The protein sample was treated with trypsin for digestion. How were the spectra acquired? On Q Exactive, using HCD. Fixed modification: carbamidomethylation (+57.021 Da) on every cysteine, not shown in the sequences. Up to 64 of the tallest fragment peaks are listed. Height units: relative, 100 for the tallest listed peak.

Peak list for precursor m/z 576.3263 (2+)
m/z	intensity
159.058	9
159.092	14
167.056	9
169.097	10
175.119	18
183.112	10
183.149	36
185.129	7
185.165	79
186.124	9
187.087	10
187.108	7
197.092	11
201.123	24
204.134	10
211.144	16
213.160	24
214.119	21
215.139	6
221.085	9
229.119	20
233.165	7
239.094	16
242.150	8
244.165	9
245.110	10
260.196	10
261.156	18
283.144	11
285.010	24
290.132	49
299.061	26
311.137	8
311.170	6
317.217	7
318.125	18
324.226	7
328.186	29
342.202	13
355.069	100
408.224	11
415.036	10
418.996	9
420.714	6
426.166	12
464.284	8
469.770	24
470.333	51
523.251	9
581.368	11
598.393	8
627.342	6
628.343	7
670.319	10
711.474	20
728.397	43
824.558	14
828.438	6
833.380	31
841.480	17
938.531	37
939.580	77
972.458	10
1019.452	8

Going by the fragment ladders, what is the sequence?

The precursor is at m/z 576.3263, its charge is 2+, and its neutral mass is 1150.638 Da.

y series, read from the C-terminus, beginning at water plus a proton (19.018):
y2 204.134: +185.116 = maybe G + K; order not shown
y3 317.217: +113.083 = L/I
y4 464.284: +147.067 = F
y5 627.342: +163.058 = Y
y6 728.397: +101.055 = T
y7 841.480: +113.083 = L/I
y8 938.531: +97.051 = P
MH+ - last y ion: 213.11 = maybe G + R, or N + V; order not shown

The b ladder begins at 1.007 (a proton) and is read from the N-terminus:
b2 214.119: +213.112 = maybe G + R, or N + V; order not shown
b3 311.170: +97.051 = P

Result: [gap 213.112]PLTYFL[gap 185.116], incomplete where a mass is shown. Read L as L or I.

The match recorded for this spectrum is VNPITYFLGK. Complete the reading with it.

The gap of 213.112 is VN, calculated 213.111.
The gap of 185.116 is GK, calculated 185.116.
Peptide mass: 1150.639 Da (calculated).

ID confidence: firm
Fragment ions: {"y6": 728.397, "y8": 938.531, "y8++": 469.770, "b2": 214.119, "y7": 841.480, "b2-NH3": 197.092, "y2": 204.134, "a2": 186.124, "y4": 464.284, "y3": 317.217, "y2-NH3": 187.108, "b3": 311.170, "y5": 627.342}